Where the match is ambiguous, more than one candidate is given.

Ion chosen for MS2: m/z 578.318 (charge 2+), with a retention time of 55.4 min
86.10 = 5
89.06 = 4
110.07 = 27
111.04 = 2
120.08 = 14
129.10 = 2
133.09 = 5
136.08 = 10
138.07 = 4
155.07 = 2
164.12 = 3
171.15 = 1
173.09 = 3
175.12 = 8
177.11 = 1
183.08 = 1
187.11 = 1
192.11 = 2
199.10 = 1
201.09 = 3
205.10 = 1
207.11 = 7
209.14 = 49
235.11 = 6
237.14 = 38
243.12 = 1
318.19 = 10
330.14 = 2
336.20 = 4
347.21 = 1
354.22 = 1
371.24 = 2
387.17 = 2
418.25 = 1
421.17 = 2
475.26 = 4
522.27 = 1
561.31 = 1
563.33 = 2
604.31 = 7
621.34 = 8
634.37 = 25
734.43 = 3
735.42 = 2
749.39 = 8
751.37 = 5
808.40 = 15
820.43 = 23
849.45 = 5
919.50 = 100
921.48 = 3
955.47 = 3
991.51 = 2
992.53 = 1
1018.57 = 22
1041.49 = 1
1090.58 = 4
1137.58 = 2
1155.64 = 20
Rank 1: HVVADAGAFLR (0.99)
Formula: C52H82N16O14; Monoisotopic mass: 1154.6196 Da; Cleavages seen: 7 of 10; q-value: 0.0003; From protein: RNA-binding protein NOB1 (NOB1, Q9ULX3); Protein positions: 6-16; Taxon: Homo sapiens; Residues the ladder does not order: G7-L10
Fragment matches:
- L/I immonium, 86.10
- H immonium, 110.07
- F immonium, 120.08
- y1, 175.12
- a2, 209.14
- b2, 237.14
- b3-H2O, 318.19
- b3, 336.20
- y3-NH3, 418.25
- b5, 522.27
- y5, 563.33
- y6, 634.37
- y7, 749.39
- y8, 820.43
- y9, 919.50
- y10, 1018.57
Likely interfering peptide: EAFGFEQATR/2 at m/z 578.28, with b2 201.09, y3 347.21, y4 475.26, y5 604.31, y6 751.37, y7 808.40, y8 955.47

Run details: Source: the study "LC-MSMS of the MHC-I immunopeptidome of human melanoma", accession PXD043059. Organism: Homo sapiens. Note that the peptides were measured with no protease digestion. MS instrument: orbitrap.